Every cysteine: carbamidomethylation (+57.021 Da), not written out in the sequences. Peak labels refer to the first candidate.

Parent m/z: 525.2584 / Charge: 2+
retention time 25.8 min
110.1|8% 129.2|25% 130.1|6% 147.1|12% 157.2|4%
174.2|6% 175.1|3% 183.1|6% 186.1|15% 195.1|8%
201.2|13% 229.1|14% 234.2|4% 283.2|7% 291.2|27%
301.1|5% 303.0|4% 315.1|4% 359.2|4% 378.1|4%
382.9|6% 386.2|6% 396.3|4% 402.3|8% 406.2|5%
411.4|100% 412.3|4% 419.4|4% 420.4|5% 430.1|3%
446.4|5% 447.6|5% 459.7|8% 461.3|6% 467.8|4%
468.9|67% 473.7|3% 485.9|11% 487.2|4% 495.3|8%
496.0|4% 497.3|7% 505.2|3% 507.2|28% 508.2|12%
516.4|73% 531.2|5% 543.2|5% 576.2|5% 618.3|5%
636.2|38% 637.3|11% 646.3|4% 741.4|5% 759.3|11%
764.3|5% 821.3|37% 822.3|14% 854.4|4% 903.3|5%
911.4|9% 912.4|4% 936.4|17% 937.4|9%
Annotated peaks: y8(2+) at 411.4; parent-18(2+) at 516.4; y9(2+) at 468.9; y6 at 636.2; y8 at 821.3; y5 at 507.2; y3 at 291.2; y1-18 at 129.2; y9 at 936.4; b2 at 229.1; y8+i at 822.3; a2 at 201.2; y1 at 147.1; y5+i at 508.2; b7 at 759.3; y6+i at 637.3; y9+i at 937.4; y9-18(2+) at 459.7; y8-18(2+) at 402.3; a4 at 386.2; b9 at 903.3; y7 at 764.3; b7-18 at 741.4; y6-18 at 618.3; y4 at 406.2; b5 at 543.2; y2 at 234.2; b4-18 at 396.3
Call: LDGKETDGSK
Reliability: 0.99
Molecular formula: C42H72N12O19
Cleavages seen: 9 of 9
Precursor neutral mass: 1048.502 Da
Residues the ladder does not order: none

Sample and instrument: Sampled organism(s): Mus musculus. Sample details: material: foetal testis; time: embryonic day 16.5; genotype: Spocd1 HA-tagged (Spocd1HA/+); treatment: benzonase; extract: anti-HA immunoprecipitation. The protease used was trypsin. Mass spectrometer: Orbitrap Fusion Lumos. Fragmentation method: HCD. Low-resolution MS/MS; allow 0.5 m/z on fragment masses.